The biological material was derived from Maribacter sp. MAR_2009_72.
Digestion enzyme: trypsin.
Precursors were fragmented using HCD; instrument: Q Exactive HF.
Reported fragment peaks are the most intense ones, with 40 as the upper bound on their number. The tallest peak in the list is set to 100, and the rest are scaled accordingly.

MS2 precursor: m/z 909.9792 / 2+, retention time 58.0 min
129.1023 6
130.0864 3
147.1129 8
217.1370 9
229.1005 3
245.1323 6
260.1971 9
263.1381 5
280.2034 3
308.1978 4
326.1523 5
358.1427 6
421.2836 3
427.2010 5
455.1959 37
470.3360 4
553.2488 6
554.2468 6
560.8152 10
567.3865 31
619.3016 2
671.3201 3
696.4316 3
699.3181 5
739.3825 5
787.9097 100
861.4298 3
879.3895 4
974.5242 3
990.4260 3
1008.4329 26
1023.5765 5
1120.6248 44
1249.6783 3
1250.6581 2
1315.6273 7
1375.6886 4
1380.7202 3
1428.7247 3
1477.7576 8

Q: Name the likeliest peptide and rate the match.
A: MLPPMEPPTEEPPIIK
Estimated probability: 90%

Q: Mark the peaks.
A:
y1-H2O: 129.10
y1-NH3: 130.09
y1: 147.11
a2: 217.14
internal PM: 229.10
b2: 245.13
y2: 260.20
internal LPP: 308.20
internal PPM: 326.15
internal PME: 358.14
internal PPII: 421.28
internal PPME: 455.20
y4: 470.34
internal PPTEE: 554.25
y10^2+: 560.82
y5: 567.39
y6: 696.43
b6: 699.32
y13^2+: 739.38
y14^2+: 787.91
y9: 1023.58
y10: 1120.62
y11: 1249.68
y12: 1380.72
y13: 1477.76

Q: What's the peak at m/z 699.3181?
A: m/z 699.3181 is due to b6, that is, the first 6 residues (MLPPME), charge 1+.